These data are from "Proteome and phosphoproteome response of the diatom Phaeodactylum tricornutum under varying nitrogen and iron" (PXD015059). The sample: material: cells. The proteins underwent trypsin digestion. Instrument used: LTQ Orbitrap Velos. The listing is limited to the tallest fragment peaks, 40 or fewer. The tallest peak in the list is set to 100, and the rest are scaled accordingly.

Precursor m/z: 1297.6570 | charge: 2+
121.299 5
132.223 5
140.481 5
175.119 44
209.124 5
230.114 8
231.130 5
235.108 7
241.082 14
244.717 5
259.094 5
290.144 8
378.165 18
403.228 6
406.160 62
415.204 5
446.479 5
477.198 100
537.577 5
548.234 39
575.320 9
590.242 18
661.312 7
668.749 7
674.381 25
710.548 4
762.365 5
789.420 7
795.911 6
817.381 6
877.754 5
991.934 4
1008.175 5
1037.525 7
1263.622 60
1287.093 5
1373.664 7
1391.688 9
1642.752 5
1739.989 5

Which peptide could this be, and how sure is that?
[Acetyl]-TDFAALTQSLLQPETFDVTALDR (almost certain)

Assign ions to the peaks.
175.119 y1
230.114 int. TQ
241.082 b2-H2O
259.094 b2
290.144 y2
378.165 a3
403.228 y3
406.160 b3
477.198 b4
548.234 b5
575.320 y5
590.242 int. PETFD
661.312 b6
674.381 y6
762.365 b7
789.420 y7
1037.525 y9
1263.622 y11
1373.664 y12-H2O
1391.688 y12